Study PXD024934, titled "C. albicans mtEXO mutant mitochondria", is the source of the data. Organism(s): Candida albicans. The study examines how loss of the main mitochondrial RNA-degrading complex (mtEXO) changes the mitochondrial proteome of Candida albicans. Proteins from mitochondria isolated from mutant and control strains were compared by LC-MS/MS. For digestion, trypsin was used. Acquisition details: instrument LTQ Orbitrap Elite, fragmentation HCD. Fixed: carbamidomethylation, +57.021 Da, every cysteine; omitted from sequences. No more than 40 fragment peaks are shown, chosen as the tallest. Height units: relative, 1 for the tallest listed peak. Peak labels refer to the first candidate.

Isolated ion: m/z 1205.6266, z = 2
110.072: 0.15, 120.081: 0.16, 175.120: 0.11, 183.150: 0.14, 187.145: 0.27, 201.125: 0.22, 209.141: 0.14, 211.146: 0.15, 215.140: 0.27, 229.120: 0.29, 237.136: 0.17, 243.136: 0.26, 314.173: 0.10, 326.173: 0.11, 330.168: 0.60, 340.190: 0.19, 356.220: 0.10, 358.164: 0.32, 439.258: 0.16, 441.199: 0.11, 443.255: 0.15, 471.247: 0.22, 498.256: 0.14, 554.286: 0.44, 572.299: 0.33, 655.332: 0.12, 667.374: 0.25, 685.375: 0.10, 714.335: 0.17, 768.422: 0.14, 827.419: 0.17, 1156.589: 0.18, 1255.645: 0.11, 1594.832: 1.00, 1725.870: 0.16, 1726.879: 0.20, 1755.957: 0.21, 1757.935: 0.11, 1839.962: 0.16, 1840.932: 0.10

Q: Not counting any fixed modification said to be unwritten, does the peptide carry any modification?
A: No, there is none to report.

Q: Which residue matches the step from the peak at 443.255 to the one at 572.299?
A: Spacing 129.044 -> glutamate (E), residue mass 129.043.

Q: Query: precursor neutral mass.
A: Taking the proton mass 1.00728 off the m/z and then multiplying by 2 gives 2409.239 Da.

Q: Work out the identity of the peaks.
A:
  498.256 y4+
  714.335 y6+ +SE
  827.419 y7+ +L
  1156.589 y10+ +SEI
  1255.645 y11+ +V
  1594.832 y14+ +PLE
  1725.870 y15+ +M
  215.140 b2+ +TI
  330.168 b3+ +D
  443.255 b4+ +L
  572.299 b5+ +E
  685.375 b6+ +L
  554.286 b5-H2O+
  667.374 b6-H2O+
  187.145 a2+
  183.150 int. PL-CO
  201.125 int. LS
  211.146 int. PL
  229.120 int. ID
  243.136 int. LE
  340.190 int. PLE
  356.220 int. LEL
  358.164 int. DLE
  439.258 int. PLEV
  471.247 int. IDLE
  655.332 int. PLEVSE
  1726.879 y15+ isotope

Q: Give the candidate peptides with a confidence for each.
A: TIDLELMPLEVSEILSEYTSK - secure, 99%

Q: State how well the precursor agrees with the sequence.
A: The computed m/z is 1205.6191; the error is therefore +6.2 ppm.

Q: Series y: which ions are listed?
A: y4, y6, y7, y10, y11, y14 and y15.

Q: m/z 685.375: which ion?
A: At m/z 685.375: b6+, corresponding to the first 6 residues (TIDLEL), charge 1+.

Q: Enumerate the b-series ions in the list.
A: b2, b3, b4, b5 and b6.